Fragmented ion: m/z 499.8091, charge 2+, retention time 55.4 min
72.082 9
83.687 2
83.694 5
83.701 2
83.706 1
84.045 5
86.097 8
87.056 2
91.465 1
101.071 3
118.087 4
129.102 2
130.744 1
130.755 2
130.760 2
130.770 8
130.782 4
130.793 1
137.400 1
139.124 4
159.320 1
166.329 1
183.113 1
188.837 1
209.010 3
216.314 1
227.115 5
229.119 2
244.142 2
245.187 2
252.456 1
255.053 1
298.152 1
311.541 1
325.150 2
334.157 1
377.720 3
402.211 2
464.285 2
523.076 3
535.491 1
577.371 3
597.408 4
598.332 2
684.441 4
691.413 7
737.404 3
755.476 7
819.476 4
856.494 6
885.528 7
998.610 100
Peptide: SRASPVRLL
Match confidence: secure, 99%
Molecular formula: C43H79N15O12; Calculated monoisotopic mass: 997.6033 Da; Precursor mass error: +0.4 ppm; Backbone bonds with an ion: 5 of 8; Protein match: Zinc transporter ZIP3 (SLC39A3, Q9BRY0); Residues: 163-171; Order taken from the database: S1-R2, P5-V6
Peak identities: imm. V 72.082, imm. L/I 86.097, b2-17 227.115, b2 244.142, y2 245.187, b3-17 298.152, b7^2 377.720, b4 402.211, y5 597.408, b6 598.332, y6 684.441, b7-17 737.404, y7 755.476, parent 998.610

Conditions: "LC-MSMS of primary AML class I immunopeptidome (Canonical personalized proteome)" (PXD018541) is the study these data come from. Taxon: Homo sapiens. Recorded for this sample: material: leukemic blasts; clinical group: acute myeloid leukemia; extract: MHC class I peptides. Which protease was used? None; the peptides were measured undigested. The experiment used Q Exactive HF as its mass spectrometer.